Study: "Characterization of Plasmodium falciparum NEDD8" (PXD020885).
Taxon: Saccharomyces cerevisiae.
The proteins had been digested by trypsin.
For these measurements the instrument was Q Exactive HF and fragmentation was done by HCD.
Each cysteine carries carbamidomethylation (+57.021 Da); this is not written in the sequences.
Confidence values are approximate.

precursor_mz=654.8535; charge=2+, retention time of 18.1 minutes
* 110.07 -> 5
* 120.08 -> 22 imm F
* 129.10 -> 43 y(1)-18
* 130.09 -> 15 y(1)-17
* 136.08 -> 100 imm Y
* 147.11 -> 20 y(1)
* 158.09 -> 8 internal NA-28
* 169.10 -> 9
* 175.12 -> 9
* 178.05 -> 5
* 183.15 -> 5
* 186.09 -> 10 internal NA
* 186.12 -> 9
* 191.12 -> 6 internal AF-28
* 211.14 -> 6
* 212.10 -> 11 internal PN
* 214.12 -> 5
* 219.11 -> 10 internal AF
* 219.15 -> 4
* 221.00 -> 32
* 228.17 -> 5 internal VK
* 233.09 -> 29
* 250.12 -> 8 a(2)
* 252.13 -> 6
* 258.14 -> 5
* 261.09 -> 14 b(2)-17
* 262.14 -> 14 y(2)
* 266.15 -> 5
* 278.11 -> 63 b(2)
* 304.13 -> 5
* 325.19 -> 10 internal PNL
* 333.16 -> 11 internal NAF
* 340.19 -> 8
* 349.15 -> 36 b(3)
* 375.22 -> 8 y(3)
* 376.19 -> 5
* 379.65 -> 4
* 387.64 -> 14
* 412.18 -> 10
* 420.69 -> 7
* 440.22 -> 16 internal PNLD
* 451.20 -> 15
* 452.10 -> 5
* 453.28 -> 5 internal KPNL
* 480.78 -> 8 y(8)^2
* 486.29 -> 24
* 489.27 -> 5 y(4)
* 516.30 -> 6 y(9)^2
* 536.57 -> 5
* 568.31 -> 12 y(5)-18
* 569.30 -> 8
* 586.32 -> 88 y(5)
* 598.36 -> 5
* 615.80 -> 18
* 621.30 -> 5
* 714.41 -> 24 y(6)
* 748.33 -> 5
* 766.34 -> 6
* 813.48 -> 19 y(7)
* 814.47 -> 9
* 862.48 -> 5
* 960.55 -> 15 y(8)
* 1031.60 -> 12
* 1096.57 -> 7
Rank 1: YNAFVKPNLDK [confident]
PTMs: none
Bond coverage: 9 of 10
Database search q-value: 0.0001
Organism: Saccharomyces cerevisiae
Observed mass: 1307.692 Da